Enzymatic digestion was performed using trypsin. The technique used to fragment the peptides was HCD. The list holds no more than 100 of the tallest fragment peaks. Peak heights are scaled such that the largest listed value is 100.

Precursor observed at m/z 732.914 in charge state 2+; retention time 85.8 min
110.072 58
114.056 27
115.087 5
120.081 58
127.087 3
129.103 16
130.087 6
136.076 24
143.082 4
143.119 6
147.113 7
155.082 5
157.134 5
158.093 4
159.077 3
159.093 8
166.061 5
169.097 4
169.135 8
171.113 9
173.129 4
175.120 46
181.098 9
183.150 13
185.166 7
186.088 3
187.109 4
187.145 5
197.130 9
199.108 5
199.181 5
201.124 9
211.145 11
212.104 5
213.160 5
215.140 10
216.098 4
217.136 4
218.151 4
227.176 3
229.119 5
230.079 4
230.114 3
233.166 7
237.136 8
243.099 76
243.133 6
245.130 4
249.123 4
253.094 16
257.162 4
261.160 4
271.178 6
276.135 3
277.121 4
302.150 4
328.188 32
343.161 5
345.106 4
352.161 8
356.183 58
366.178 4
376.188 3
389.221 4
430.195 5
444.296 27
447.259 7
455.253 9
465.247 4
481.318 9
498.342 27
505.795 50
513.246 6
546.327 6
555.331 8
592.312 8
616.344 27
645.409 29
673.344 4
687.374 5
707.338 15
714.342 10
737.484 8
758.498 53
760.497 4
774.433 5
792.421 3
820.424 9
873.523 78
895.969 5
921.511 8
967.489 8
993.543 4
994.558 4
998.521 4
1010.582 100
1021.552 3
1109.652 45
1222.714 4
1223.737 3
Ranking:
1. (+42.01)-AEIVHDLFPLIR: near certain
Mods: acetylation on the N-terminus
Theoretical neutral mass: 1463.8137 Da
Intensity explained: 73%
Cleavages seen: 9 of 11
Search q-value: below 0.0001
Explained peaks: 110.072 = imm(H), 114.056 = b1, 120.081 = imm(F), 158.093 = y1-NH3, 175.120 = y1, 183.150 = int. PL-CO, 185.166 = int. IV-CO, 199.181 = int. LI-CO, 201.124 = int. DL-CO, 211.145 = int. PL, 213.160 = int. IV, 215.140 = int. EI-CO, 217.136 = int. FP-CO, 227.176 = int. LI, 229.119 = int. DL, 233.166 = int. LF-CO, 237.136 = int. VH, 243.099 = b2, 243.133 = int. EI, 245.130 = int. FP, 253.094 = int. HD, 261.160 = int. LF, 271.178 = y2-NH3, 328.188 = a3, 352.161 = int. VHD, 356.183 = b3, 366.178 = int. HDL, 376.188 = int. DLF, 455.253 = b4, 465.247 = int. IVHD, 481.318 = y4-NH3, 498.342 = y4, 505.795 = y8++, 513.246 = int. HDLF, 546.327 = y9-H2O++, 555.331 = y9++, 592.312 = b5, 645.409 = y5, 707.338 = b6, 758.498 = y6, 820.424 = b7, 873.523 = y7, 967.489 = b8, 1010.582 = y8, 1109.652 = y9